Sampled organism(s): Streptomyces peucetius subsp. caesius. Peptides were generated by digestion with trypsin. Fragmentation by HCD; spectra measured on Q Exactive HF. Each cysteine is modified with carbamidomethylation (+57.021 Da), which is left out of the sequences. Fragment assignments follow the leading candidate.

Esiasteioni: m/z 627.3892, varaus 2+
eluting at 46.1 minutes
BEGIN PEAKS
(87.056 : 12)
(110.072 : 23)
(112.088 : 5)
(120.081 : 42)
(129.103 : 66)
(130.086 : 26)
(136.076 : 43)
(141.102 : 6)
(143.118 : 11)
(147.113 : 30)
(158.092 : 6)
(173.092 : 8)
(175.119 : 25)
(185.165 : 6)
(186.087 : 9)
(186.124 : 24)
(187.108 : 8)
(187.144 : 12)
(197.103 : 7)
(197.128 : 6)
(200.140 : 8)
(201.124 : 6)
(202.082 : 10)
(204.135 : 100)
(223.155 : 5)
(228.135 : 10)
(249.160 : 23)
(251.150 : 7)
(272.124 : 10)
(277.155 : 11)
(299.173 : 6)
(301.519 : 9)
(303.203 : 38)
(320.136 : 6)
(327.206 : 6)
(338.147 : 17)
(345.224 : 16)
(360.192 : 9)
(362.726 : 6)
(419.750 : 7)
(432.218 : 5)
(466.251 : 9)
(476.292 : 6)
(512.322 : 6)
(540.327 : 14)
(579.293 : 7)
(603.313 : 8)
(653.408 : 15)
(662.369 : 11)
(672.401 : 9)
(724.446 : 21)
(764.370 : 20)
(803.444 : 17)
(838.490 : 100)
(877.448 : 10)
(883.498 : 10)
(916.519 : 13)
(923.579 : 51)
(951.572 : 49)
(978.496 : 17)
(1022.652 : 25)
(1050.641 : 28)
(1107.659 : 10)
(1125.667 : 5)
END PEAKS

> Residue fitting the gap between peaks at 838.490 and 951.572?
The residue mass of leucine or isoleucine (L/I) is 113.084, which matches the gap of 113.082.

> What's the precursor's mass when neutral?
From (m/z − 1.00728) × 2 we get 1252.764 Da.

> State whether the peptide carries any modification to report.
Negative.

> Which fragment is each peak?
147.113: y1 +K | 204.135: y2 +G | 303.203: y3 +V | 540.327: b5 | 653.408: b6 +L | 327.206: b6^2 | 724.446: b7 +A | 362.726: b7^2 | 838.490: b8 +N | 419.750: b8^2 | 951.572: b9 +I | 476.292: b9^2 | 1050.641: b10 +V | 1107.659: b11 +G | 129.103: y1-H2O | 130.086: y1-NH3 | 186.124: y2-H2O | 187.108: y2-NH3 | 197.103: b2-NH3 | 923.579: a9 | 1022.652: a10 | 158.092: int AN-CO | 186.087: int AN | 200.140: int LN-CO | 228.135: int LN | 299.173: int LAN | 87.056: imm(N) | 112.088: imm(R-NH3)

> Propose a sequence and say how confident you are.
- GRLNVLANIVGK	99%
Probably co-isolated: YLTIGQFGAER [z=2] - 175.119: y1 | 277.155: b2 | 432.218: y4 | 764.370: y7 | 877.448: y8 | 978.496: y9